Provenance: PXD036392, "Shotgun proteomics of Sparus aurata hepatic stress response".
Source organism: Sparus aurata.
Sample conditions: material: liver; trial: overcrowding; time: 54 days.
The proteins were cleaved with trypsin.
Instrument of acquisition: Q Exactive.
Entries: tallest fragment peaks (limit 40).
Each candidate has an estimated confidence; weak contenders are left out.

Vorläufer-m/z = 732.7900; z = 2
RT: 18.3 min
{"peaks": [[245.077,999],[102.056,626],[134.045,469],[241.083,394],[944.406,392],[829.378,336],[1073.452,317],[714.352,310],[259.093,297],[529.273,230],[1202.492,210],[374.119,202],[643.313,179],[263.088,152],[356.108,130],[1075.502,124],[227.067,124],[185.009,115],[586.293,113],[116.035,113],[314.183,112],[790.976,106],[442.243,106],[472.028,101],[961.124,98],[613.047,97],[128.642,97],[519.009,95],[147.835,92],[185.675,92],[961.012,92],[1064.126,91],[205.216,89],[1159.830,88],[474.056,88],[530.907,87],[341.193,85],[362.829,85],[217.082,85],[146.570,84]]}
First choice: KGQSGAGGADDEEED [99%]
Monoisotopic mass: 1463.5648 Da | Explained intensity: 71% | Precursor neutral mass: 1463.565 Da | Order not fixed by the main ion series: K1-Q3, S4-A6
Interpreted peaks: y1 134.045 | y2 263.088 | b3 314.183 | b6 529.273 | b7 586.293 | b8 643.313 | b9 714.352 | b10 829.378 | b11 944.406 | b12 1073.452 | b13 1202.492 | y1-H2O 116.035 | y2-H2O 245.077 | y3-H2O 374.119 | EE-H2O internal 241.083 | EE internal 259.093 | imm(E) 102.056